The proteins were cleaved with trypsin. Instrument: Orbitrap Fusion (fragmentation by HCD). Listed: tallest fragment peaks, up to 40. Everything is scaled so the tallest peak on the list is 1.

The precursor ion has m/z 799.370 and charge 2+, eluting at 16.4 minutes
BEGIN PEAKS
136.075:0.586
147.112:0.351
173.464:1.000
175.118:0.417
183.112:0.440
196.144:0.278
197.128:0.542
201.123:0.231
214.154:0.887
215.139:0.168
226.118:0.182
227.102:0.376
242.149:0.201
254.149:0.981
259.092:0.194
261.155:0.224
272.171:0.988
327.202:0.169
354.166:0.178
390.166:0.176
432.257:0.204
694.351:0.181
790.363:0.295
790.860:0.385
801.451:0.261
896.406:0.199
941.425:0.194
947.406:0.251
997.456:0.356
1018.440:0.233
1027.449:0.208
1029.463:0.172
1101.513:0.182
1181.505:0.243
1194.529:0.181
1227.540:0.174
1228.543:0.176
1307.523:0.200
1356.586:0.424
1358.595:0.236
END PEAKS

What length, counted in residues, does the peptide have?
13 amino acid residues.

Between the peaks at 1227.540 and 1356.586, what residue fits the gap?
Taking the difference yields 129.046, in agreement with glutamate (E), residue mass 129.043.

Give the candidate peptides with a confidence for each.
QIEETTSDFDREK
Match confidence: 99%

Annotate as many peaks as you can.
147.112 y1
214.154 a2
242.149 b2
354.166 b3-NH3
432.257 y3
694.351 y5
790.363 parent-H2O++
790.860 parent-NH3++
896.406 y7
997.456 y8
1227.540 y10
1228.543 y10 13C
1356.586 y11

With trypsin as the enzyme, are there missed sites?
Missed sites: 1, after R11.

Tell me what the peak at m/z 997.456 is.
Identity of m/z 997.456: y8 - the last 8 residues (TSDFDREK), charge 1+.

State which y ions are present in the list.
y1, y3, y5, y7, y8, y10 and y11.